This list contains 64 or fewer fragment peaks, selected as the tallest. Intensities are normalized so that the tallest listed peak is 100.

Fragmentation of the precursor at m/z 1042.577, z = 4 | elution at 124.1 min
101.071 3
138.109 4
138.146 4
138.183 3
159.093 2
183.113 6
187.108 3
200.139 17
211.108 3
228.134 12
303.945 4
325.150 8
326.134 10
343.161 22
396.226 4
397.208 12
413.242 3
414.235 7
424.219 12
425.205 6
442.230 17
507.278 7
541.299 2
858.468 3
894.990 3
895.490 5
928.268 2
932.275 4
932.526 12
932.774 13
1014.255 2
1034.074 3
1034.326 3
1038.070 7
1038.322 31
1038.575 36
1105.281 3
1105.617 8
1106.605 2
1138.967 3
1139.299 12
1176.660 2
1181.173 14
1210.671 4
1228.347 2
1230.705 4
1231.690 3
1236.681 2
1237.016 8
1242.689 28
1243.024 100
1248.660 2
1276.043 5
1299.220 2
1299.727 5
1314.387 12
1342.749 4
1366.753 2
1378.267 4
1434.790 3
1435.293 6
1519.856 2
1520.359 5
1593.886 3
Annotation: 507.278 = y5, 1181.173 = y22^2+, 1230.705 = y23^2+, 1299.220 = y24^2+, 1342.749 = y25^2+, 895.490 = y25^3+, 1378.267 = y26^2+, 1434.790 = y27^2+, 1519.856 = y29^2+, 1105.281 = y32^3+, 1138.967 = y33^3+, 1176.660 = y34^3+, 1242.689 = y36^3+, 228.134 = b2, 343.161 = b3, 442.230 = b4, 211.108 = b2-NH3, 325.150 = b3-H2O, 326.134 = b3-NH3, 424.219 = b4-H2O, 425.205 = b4-NH3, 894.990 = b18-H2O^2+, 101.071 = a1, 200.139 = a2, 414.235 = a4, 1038.070 = precursor-H2O^4+, 1038.322 = precursor-NH3^4+, 413.242 = PTLT internal, 541.299 = PTLTGA internal, 1038.575 = precursor-NH3^4+ isotope, 1105.617 = y32^3+ isotope, 1243.024 = y36^3+ isotope, 1299.727 = y24^2+ isotope, 1435.293 = y27^2+ isotope, 1520.359 = y29^2+ isotope
Best candidate: QVDVPTLTGAFGILASHVPTLQVLRPGLVVVHTEDGTTTK, probability 90%
Monoisotopic mass: 4166.2739 Da
Matched intensity: 74%
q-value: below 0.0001
From protein: ATP synthase F(1) complex subunit delta, mitochondrial (Atp5f1d, Q9D3D9)
Species: Mus musculus
Precursor neutral mass: 4166.279 Da

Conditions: Source organism: Mus musculus. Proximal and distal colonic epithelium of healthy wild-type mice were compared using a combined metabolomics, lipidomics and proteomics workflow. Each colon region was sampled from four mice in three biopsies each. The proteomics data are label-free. Sample conditions: genotype: wild type; health: healthy. Digestion of the proteins employed trypsin. Acquisition details: instrument Q Exactive HF-X, fragmentation HCD.